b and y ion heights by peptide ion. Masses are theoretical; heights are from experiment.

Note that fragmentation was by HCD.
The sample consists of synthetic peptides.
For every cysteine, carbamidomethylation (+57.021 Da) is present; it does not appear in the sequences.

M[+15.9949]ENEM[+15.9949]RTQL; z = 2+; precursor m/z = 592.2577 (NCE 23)
132.102 5 y1
260.160 11 y2
277.085 30 b2
361.208 6 y3
391.128 9 b3
412.157 1 b6(2+)
454.219 2 y7(2+)
462.681 6 b7(2+)
517.309 15 y4
520.171 10 b4
526.710 100 b8(2+)
664.345 15 y5
667.206 6 b5
793.387 17 y6
823.307 9 b6
907.430 53 y7
924.355 22 b7
1036.473 8 y8
1052.414 3 b8

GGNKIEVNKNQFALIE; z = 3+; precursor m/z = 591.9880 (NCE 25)
148.060 71 y1
229.093 1 b3
261.145 45 y2
357.188 5 b4
374.229 3 y3
445.266 1 y4
470.272 12 b5
591.815 16 b11(2+)
599.315 14 b6
665.349 10 b12(2+)
698.383 19 b7
700.868 52 b13(2+)
757.410 100 b14(2+)
812.426 6 b8
813.952 18 b15(2+)
940.521 2 b9
1054.564 1 b10

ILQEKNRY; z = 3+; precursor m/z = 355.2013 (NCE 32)
182.081 3 y1
338.182 14 y2
419.214 5 y6(2+)
452.225 39 y3
475.756 19 y7(2+)
580.320 63 y4
709.363 100 y5
837.421 30 y6

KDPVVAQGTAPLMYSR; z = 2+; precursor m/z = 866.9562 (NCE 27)
175.119 8 y1
244.129 18 b2
440.250 13 b4
539.319 18 b5
610.356 11 b6
738.414 11 b7
745.395 59 y14(2+)
766.392 27 y6
837.429 19 y7
938.476 13 y8
995.498 46 y9
1123.556 50 y10
1194.594 100 y11
1293.662 49 y12
1489.783 17 y14
1604.810 7 y15

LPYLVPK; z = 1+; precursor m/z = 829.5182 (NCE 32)
147.113 3 y1
211.144 10 b2
244.166 35 y2
343.234 9 y3
374.207 100 b3
456.318 5 y4
487.292 74 b4
586.360 49 b5
619.381 2 y5
716.434 4 y6

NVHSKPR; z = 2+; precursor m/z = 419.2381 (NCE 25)
175.119 2 y1
214.119 8 b2
272.172 5 y2
312.682 100 y5(2+)
351.178 11 b3
362.217 12 y6(2+)
400.267 5 y3
438.210 2 b4
487.299 35 y4
566.305 1 b5
624.358 43 y5